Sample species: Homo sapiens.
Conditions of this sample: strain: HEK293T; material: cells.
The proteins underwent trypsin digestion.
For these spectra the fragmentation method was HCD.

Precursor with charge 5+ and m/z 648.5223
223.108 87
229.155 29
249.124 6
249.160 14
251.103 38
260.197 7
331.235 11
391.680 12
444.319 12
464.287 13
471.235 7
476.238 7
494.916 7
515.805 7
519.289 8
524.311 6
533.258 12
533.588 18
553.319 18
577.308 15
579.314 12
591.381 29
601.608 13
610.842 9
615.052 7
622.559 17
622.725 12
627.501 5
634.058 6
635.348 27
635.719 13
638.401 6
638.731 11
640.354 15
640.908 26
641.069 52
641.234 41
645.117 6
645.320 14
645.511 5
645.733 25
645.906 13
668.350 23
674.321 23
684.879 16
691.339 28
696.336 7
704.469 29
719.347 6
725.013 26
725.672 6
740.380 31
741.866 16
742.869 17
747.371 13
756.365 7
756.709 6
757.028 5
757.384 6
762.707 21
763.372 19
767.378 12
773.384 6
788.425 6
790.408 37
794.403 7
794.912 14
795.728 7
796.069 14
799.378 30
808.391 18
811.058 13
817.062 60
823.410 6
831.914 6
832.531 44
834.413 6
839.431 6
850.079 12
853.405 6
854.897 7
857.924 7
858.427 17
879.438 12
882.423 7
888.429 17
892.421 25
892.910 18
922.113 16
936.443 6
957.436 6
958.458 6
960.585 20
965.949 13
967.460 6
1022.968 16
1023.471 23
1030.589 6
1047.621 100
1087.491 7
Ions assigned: 464.287 y4, 494.916 y12^3, 519.289 internal YIKN, 533.258 y13^3, 533.588 y13^3 isotope, 553.319 y9^2, 577.308 b5, 579.314 y5, 610.842 y10^2, 635.719 prec-CH4SO^5, 645.117 prec-NH3^5, 645.320 prec-NH3^5 isotope, 668.350 y11^2, 674.321 b6-NH3, 691.339 b6, 725.013 y18^3, 741.866 y12^2, 762.707 y19^3, 767.378 y13-CH4SO^2, 773.384 b7-NH3, 790.408 b7, 799.378 y13^2, 817.062 y20^3, 850.079 y21^3, 854.897 y14-H2O^2, 892.421 y15^2, 936.443 b8-NH3, 957.436 y16-NH3^2, 965.949 y16^2, 1022.968 y17^2, 1023.471 y17^2 isotope
What it could be:
- AKEFTNVYIKNFGEDM(ox)DDERLKDLFGK	99%
Elemental formula: C144H220N36O47S
Calculated monoisotopic mass: 3237.5652 Da
Mass error: +3.0 ppm
Share of listed intensity explained: 33%
Bonds covered: 15 of 26
Protein match: Polyadenylate-binding protein 1 (PABPC1, P11940)
Location: 187-213
Protein's organism: Homo sapiens
Order taken from the database: A1-T5, G13-E14, E19-K22, L24-K27
Probable co-eluting peptide: SYSQQLFLALK (2+, m/z 649.36): 251.103 b2, 260.197 y2, 331.235 y3, 444.319 y4, 704.469 y6, 832.531 y7, 960.585 y8, 1047.621 y9